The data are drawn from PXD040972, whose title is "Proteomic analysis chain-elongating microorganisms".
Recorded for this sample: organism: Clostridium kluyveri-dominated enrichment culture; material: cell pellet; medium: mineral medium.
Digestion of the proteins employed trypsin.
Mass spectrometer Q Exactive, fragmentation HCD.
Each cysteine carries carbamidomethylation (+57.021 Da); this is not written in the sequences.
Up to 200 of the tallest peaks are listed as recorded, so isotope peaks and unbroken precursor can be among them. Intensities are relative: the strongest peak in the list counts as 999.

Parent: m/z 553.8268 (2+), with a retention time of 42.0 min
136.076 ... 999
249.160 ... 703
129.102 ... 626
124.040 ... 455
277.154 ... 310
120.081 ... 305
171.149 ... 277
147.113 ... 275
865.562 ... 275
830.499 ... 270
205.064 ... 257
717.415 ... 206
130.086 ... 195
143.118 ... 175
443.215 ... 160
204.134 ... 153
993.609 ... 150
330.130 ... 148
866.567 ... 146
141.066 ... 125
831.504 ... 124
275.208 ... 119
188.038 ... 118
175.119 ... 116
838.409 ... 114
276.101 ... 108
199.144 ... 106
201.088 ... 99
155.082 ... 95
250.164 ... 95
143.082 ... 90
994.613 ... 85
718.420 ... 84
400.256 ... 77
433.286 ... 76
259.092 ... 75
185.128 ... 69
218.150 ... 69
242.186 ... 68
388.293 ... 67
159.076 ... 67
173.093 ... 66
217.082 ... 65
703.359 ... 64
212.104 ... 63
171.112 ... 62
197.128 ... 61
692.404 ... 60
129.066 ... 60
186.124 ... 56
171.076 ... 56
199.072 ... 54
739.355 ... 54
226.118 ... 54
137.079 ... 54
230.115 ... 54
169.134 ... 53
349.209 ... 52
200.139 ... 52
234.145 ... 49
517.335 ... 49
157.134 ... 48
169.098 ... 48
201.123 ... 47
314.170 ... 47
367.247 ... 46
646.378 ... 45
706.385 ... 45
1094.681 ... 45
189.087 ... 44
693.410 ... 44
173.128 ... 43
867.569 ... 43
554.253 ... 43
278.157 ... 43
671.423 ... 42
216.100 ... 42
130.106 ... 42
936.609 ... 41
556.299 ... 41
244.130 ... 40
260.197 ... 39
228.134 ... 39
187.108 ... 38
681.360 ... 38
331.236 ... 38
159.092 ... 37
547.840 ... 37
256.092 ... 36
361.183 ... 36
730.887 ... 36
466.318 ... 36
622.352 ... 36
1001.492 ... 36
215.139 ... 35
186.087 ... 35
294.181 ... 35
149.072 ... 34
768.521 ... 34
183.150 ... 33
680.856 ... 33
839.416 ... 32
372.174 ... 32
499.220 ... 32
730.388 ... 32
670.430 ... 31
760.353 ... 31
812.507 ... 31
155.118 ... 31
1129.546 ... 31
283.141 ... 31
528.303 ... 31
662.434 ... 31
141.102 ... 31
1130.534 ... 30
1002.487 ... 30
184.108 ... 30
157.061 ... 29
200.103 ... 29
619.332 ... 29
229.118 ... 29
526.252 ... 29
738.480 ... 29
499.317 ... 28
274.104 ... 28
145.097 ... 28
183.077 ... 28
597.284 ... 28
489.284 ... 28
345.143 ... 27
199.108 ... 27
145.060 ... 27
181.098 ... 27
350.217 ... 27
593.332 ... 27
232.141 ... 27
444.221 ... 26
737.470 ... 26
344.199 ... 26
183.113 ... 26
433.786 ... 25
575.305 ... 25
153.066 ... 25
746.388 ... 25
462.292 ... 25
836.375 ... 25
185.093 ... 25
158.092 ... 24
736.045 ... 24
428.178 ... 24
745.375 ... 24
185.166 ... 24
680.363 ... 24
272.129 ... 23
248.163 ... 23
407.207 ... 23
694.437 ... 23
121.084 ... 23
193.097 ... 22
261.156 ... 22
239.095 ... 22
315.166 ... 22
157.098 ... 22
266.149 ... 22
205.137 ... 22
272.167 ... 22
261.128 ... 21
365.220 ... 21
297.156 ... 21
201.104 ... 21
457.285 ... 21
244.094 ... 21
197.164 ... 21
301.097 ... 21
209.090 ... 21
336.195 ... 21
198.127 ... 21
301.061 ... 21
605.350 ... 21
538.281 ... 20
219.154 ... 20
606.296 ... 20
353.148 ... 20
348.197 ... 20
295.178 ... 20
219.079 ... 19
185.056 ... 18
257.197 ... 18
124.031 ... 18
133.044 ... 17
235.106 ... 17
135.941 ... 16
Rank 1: LYLAEEIKK
Est. probability: 99%
Precursor mass error: +0.7 ppm; Cleavages seen: 7 of 8; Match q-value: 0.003; Order not shown by the fragments: L1-Y2
Matched peaks: y(1) (147.113) | y(2) (275.208) | y(3) (388.293) | y(4) (517.335) | y(5) (646.378) | y(6) (717.415) | y(7) (830.499) | b(2) (277.154) | y(1)-18 (129.102) | y(1)-17 (130.086) | y(2)-18 (257.197) | a(2) (249.160) | internal LAE (314.170) | internal AEE (330.130) | internal EEI (372.174) | internal LAEE (443.215) | Imm-Y (136.076) | y(1)-18 isotope (130.106) | Imm-Y isotope (137.079) | a(2) isotope (250.164) | b(2) isotope (278.157) | internal LAEE isotope (444.221) | y(6) isotope (718.420) | y(7) isotope (831.504)